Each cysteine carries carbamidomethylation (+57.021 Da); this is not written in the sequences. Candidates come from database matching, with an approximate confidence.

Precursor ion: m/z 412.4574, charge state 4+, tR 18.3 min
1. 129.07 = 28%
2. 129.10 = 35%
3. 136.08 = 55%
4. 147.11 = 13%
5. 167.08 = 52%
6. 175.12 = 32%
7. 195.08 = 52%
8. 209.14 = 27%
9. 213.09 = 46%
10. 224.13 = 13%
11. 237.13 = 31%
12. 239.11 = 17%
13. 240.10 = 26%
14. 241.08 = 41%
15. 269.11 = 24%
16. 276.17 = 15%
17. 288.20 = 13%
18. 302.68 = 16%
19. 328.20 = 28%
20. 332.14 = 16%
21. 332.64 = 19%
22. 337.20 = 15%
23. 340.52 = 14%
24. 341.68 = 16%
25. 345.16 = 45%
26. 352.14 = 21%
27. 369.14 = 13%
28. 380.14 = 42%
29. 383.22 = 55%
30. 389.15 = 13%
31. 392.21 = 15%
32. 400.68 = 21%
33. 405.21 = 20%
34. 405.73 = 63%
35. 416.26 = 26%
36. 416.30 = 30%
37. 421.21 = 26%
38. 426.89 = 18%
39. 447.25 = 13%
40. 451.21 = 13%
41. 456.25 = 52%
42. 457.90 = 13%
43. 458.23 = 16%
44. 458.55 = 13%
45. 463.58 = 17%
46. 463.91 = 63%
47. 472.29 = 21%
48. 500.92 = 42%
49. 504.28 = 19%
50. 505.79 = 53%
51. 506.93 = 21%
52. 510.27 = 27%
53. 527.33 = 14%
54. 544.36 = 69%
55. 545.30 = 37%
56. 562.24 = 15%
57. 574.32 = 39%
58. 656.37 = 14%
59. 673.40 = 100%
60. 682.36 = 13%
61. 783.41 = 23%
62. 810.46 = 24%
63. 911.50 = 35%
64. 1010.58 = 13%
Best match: (pyro)-QEQMHVTHEQIRK (0.99)
Modified residues: cyclisation to pyroglutamate on the N-terminus | Chemical formula: C69H111N23O22S | Cleavages seen: 10 of 12 | From protein: Titin (TTN, Q8WZ42) | Protein positions: 503-515 | Species: Homo sapiens | Neutral mass: 1645.800 Da | Order not fixed by the main ion series: Q1-E2, I11-R12
Identified fragments:
1. 129.07 = 28% [unassigned]
2. 129.10 = 35% [y1-H2O]
3. 136.08 = 55% [unassigned]
4. 147.11 = 13% [y1]
5. 167.08 = 52% [unassigned]
6. 175.12 = 32% [unassigned]
7. 195.08 = 52% [unassigned]
8. 209.14 = 27% [int(HV-CO)]
9. 213.09 = 46% [a2]
10. 224.13 = 13% [unassigned]
11. 237.13 = 31% [int(HV)]
12. 239.11 = 17% [int(TH)]
13. 240.10 = 26% [unassigned]
14. 241.08 = 41% [b2]
15. 269.11 = 24% [int(MH)]
16. 276.17 = 15% [unassigned]
17. 288.20 = 13% [unassigned]
18. 302.68 = 16% [unassigned]
19. 328.20 = 28% [y5-H2O++]
20. 332.14 = 16% [unassigned]
21. 332.64 = 19% [unassigned]
22. 337.20 = 15% [y5++]
23. 340.52 = 14% [unassigned]
24. 341.68 = 16% [unassigned]
25. 345.16 = 45% [unassigned]
26. 352.14 = 21% [unassigned]
27. 369.14 = 13% [b3]
28. 380.14 = 42% [unassigned]
29. 383.22 = 55% [y9+++]
30. 389.15 = 13% [int(EQM)]
31. 392.21 = 15% [unassigned]
32. 400.68 = 21% [unassigned]
33. 405.21 = 20% [unassigned]
34. 405.73 = 63% [y6++]
35. 416.26 = 26% [unassigned]
36. 416.30 = 30% [y3]
37. 421.21 = 26% [unassigned]
38. 426.89 = 18% [y10+++]
39. 447.25 = 13% [y7-H2O++]
40. 451.21 = 13% [unassigned]
41. 456.25 = 52% [y7++]
42. 457.90 = 13% [unassigned]
43. 458.23 = 16% [unassigned]
44. 458.55 = 13% [unassigned]
45. 463.58 = 17% [unassigned]
46. 463.91 = 63% [unassigned]
47. 472.29 = 21% [unassigned]
48. 500.92 = 42% [unassigned]
49. 504.28 = 19% [unassigned]
50. 505.79 = 53% [y8++]
51. 506.93 = 21% [unassigned]
52. 510.27 = 27% [unassigned]
53. 527.33 = 14% [y4-NH3]
54. 544.36 = 69% [y4]
55. 545.30 = 37% [unassigned]
56. 562.24 = 15% [unassigned]
57. 574.32 = 39% [y9++]
58. 656.37 = 14% [y5-NH3]
59. 673.40 = 100% [y5]
60. 682.36 = 13% [unassigned]
61. 783.41 = 23% [unassigned]
62. 810.46 = 24% [y6]
63. 911.50 = 35% [y7]
64. 1010.58 = 13% [y8]

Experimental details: Sample origin: Homo sapiens. Conditions of this sample: clinical group: histologically normal; time: fetal; material: heart; extract: basic reversed-phase peptide fractionation; method: basic reversed-phase fractionation, LTQ Orbitrap Elite; fraction: 06. The enzyme used for digestion was trypsin. The spectra were recorded with HCD fragmentation.